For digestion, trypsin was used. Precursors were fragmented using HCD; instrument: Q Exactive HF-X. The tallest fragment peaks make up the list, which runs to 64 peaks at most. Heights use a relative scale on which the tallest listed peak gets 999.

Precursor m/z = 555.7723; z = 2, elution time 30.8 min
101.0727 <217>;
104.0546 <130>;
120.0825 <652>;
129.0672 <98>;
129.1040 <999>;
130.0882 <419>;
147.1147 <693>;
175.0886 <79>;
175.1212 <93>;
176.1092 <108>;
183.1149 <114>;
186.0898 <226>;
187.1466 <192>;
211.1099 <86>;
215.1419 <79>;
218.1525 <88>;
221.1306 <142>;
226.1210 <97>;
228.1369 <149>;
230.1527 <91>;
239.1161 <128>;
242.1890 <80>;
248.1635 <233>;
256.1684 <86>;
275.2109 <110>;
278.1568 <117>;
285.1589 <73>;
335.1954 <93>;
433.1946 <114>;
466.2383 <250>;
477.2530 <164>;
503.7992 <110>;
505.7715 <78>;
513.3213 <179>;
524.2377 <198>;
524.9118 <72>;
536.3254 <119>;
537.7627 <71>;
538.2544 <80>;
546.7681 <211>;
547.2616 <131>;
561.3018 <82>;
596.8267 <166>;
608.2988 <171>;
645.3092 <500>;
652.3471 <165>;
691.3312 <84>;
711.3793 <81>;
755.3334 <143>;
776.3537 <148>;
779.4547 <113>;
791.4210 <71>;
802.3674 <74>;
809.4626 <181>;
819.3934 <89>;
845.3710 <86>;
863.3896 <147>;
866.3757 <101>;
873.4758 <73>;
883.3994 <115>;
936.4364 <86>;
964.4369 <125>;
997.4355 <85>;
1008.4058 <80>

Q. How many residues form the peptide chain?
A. 9 residues long.

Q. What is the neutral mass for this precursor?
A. Subtract 1.00728 from the m/z and multiply the result by 2: 1109.530 Da.

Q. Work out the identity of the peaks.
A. 147.1147: y1, 278.1568: y2, 477.2530: y4, 608.2988: y5, 755.3334: y6, 883.3994: y7, 997.4355: y8, 228.1369: b2, 129.1040: y1-H2O, 130.0882: y1-NH3, 691.3312: y6-CH4SO, 819.3934: y7-CH4SO, 866.3757: y7-NH3, 211.1099: b2-NH3, 101.0727: Imm-Q, 104.0546: Imm-M

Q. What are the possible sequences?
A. LNQM(ox)MAQMK (fairly confident); else MREIDMSTK (doubtful)
The fragments do not clearly separate these candidates.

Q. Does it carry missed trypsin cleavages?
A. Missed cleavages: none.

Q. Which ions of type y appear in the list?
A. y1, y2, y4, y5, y6, y7 and y8.